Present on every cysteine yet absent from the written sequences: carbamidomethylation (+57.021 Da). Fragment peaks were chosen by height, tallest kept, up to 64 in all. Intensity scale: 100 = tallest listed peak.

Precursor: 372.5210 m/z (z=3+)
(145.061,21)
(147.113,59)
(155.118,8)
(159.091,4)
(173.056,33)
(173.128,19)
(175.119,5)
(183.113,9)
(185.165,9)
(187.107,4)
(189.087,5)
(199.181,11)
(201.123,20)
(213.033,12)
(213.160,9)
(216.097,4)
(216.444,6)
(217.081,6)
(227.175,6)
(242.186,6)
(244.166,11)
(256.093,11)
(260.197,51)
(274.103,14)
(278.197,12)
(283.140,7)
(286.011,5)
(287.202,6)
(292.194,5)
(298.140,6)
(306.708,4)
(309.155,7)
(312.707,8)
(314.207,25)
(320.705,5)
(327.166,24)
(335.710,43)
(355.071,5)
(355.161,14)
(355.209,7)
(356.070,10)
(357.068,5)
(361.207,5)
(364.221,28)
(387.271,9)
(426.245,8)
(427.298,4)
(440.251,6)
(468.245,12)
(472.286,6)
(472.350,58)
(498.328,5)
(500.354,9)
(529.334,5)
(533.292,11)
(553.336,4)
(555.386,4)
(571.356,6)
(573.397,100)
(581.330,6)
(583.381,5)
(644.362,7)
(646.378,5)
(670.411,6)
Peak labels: none made
Top hit: unassigned
Observed mass: 1114.541 Da

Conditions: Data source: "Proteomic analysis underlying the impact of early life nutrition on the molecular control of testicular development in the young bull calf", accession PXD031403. Species sampled: Bos taurus. The digest was prepared with trypsin. Mass spectrometer Q Exactive, fragmentation HCD.